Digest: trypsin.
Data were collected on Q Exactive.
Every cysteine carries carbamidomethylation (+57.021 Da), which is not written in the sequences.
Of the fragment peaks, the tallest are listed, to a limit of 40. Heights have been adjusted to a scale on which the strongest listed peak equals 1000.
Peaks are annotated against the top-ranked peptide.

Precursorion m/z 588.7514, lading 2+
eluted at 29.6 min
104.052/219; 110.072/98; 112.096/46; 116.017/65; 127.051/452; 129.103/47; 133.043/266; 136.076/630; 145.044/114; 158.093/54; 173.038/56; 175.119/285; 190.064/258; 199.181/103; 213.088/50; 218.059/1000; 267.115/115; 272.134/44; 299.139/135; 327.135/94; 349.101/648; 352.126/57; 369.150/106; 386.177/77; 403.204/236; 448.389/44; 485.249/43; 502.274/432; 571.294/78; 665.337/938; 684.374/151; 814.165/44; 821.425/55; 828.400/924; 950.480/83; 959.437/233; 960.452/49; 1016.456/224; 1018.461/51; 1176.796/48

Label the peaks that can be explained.
104.052 (imm M), 133.043 (a1), 136.076 (imm Y), 158.093 (y1-NH3), 175.119 (y1), 190.064 (a2), 218.059 (b2), 272.134 (y2-NH3), 299.139 (internal-YY-CO), 327.135 (internal-YY), 349.101 (b3), 386.177 (y3-NH3), 403.204 (y3), 485.249 (y4-NH3), 502.274 (y4), 665.337 (y5), 828.400 (y6), 959.437 (y7), 1016.456 (y8)

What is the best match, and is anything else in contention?
CGMYYVNNR - confident, 99%

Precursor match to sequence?
From the calculated m/z, 588.7499, an error of +2.6 ppm follows.